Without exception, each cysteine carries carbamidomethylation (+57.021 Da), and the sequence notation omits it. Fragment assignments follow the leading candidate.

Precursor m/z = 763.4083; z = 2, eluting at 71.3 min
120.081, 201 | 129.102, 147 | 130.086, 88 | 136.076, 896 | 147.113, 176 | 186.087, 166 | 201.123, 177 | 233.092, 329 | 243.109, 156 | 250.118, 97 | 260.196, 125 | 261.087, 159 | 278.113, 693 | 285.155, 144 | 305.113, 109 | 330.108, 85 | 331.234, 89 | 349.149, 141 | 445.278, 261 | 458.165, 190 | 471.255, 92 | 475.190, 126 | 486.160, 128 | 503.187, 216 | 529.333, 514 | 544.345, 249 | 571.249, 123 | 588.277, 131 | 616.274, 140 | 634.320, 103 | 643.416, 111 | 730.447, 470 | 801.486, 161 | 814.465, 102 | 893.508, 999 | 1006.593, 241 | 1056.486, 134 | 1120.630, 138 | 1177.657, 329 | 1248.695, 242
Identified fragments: 147.11 is y1 +K, 260.20 is y2 +I, 331.23 is y3 +A, 445.28 is y4 +N, 544.35 is y5 +V, 643.42 is y6 +V, 730.45 is y7 +S, 893.51 is y8 +Y, 1006.59 is y9 +I, 1120.63 is y10 +N, 1177.66 is y11 +G, 1248.70 is y12 +A, 278.11 is b2 +YN, 349.15 is b3 +A, 129.10 is y1-H2O, 130.09 is y1-NH3, 261.09 is b2-NH3, 503.19 is b5-NH3, 616.27 is b6-NH3, 250.12 is a2, 186.09 is int. NA, 243.11 is int. NAG, 285.16 is int. GNI, 136.08 is Y immonium
Proposed sequence: YNAGNIYSVVNAIK
Estimated probability: 90%
Alternative assignments: none in contention
PTMs: none
Formula: C69H108N18O21
Calculated mass: 1524.7936 Da
Precursor mass error: +5.5 ppm
Explained intensity: 71%
Cleavages seen: 12 of 13
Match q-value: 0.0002
Species: Segatella baroniae

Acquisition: Derived from Segatella baroniae B14. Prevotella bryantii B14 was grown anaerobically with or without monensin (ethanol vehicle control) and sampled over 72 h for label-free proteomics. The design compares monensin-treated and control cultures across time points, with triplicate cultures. Sample conditions: strain: B14; material: cells; medium: M2-B. The digest was prepared with trypsin. Acquisition: HCD on Q Exactive HF.